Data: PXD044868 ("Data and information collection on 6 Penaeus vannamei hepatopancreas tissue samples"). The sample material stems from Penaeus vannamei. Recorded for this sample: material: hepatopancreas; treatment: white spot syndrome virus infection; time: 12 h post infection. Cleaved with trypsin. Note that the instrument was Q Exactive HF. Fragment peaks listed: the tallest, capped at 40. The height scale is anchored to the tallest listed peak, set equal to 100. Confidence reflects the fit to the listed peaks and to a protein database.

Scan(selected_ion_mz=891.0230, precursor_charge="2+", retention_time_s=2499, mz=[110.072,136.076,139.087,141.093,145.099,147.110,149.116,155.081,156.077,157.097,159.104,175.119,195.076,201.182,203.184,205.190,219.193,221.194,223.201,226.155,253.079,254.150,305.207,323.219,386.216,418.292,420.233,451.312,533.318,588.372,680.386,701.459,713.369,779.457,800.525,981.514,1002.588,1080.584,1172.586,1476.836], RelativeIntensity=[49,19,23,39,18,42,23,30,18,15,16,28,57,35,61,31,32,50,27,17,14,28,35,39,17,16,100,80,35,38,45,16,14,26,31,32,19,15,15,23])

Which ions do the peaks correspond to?
ion	m/z
y1 +K[iTRAQ8plex]	451.31
y2 +H	588.37
y3 +I	701.46
y4 +V	800.53
y6 +SN[Deamidated]	1002.59
b1 +[iTRAQ8plex]-D	420.23
b2 +L	533.32
b3 +F	680.39
b4 +V	779.46
b6 +SN[Deamidated]	981.51
b7 +V	1080.58
immonium H	110.07

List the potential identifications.
[iTRAQ8plex]-DLFVSN[Deamidated]VIHK[iTRAQ8plex]
P(correct): 98%

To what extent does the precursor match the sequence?
-1.7 ppm, based on a calculated m/z of 891.0245.

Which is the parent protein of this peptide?
Serpin 3 (A0A0A0U6U7), residues 342 to 351; number of other genes with the same peptide: 1.

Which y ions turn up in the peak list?
y1, y2, y3, y4 and y6.

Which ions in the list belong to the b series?
b1, b2, b3, b4, b6 and b7.